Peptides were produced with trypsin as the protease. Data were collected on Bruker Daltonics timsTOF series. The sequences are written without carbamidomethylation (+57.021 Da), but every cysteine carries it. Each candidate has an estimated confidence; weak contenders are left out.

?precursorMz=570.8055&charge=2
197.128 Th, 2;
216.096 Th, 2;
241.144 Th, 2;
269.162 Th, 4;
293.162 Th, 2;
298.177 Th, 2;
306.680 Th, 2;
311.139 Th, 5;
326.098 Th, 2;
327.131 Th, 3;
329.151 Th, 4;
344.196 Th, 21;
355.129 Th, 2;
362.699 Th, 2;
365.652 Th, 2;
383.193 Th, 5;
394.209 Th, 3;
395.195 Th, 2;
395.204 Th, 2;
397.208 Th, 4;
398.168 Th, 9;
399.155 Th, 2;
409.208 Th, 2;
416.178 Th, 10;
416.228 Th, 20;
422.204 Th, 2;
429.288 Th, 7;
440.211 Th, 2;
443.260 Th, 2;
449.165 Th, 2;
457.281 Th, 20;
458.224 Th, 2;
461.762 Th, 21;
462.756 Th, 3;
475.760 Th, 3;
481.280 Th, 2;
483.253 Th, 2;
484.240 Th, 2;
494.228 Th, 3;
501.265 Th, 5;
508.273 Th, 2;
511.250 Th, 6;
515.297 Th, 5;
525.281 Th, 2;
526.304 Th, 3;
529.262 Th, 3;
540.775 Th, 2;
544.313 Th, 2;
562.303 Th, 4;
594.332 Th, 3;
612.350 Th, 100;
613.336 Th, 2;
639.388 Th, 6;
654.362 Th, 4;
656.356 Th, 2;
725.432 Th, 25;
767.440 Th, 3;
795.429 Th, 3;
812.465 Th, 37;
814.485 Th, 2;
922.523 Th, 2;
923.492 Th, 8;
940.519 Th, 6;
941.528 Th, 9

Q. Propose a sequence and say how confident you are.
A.
1. AEQSLPVFIH [99%]

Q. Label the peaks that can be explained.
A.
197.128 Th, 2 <internal-PV>;
216.096 Th, 2 <internal-QS>;
241.144 Th, 2 <n/a>;
269.162 Th, 4 <y2>;
293.162 Th, 2 <n/a>;
298.177 Th, 2 <internal-SLP>;
306.680 Th, 2 <y5^2>;
311.139 Th, 5 <b3-H2O>;
326.098 Th, 2 <n/a>;
327.131 Th, 3 <n/a>;
329.151 Th, 4 <b3>;
344.196 Th, 21 <internal-PVF>;
355.129 Th, 2 <n/a>;
362.699 Th, 2 <n/a>;
365.652 Th, 2 <n/a>;
383.193 Th, 5 <n/a>;
394.209 Th, 3 <n/a>;
395.195 Th, 2 <n/a>;
395.204 Th, 2 <n/a>;
397.208 Th, 4 <n/a>;
398.168 Th, 9 <b4-H2O>;
399.155 Th, 2 <b4-NH3>;
409.208 Th, 2 <n/a>;
416.178 Th, 10 <b4>;
416.228 Th, 20 <y3>;
422.204 Th, 2 <n/a>;
429.288 Th, 7 <n/a>;
440.211 Th, 2 <n/a>;
443.260 Th, 2 <n/a>;
449.165 Th, 2 <n/a>;
457.281 Th, 20 <internal-LPVF>;
458.224 Th, 2 <internal-EQSL>;
461.762 Th, 21 <y8-H2O^2>;
462.756 Th, 3 <n/a>;
475.760 Th, 3 <n/a>;
481.280 Th, 2 <n/a>;
483.253 Th, 2 <n/a>;
484.240 Th, 2 <n/a>;
494.228 Th, 3 <n/a>;
501.265 Th, 5 <a5>;
508.273 Th, 2 <n/a>;
511.250 Th, 6 <b5-H2O>;
515.297 Th, 5 <y4>;
525.281 Th, 2 <n/a>;
526.304 Th, 3 <n/a>;
529.262 Th, 3 <b5>;
540.775 Th, 2 <n/a>;
544.313 Th, 2 <n/a>;
562.303 Th, 4 <n/a>;
594.332 Th, 3 <n/a>;
612.350 Th, 100 <y5>;
613.336 Th, 2 <n/a>;
639.388 Th, 6 <n/a>;
654.362 Th, 4 <n/a>;
656.356 Th, 2 <n/a>;
725.432 Th, 25 <y6>;
767.440 Th, 3 <n/a>;
795.429 Th, 3 <n/a>;
812.465 Th, 37 <y7>;
814.485 Th, 2 <n/a>;
922.523 Th, 2 <y8-H2O>;
923.492 Th, 8 <y8-NH3>;
940.519 Th, 6 <y8>;
941.528 Th, 9 <n/a>

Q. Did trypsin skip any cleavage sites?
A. Zero missed sites.

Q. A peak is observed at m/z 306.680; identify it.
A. mz=306.680; ion=y5^2; description=the last 5 residues (PVFIH), charge 2+

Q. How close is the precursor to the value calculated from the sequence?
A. m/z calculated: 570.8060. Resulting error: -0.9 ppm.

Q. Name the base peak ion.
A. The ion observed at m/z 612.350 is y5. It represents the last 5 residues (PVFIH), charge 1+.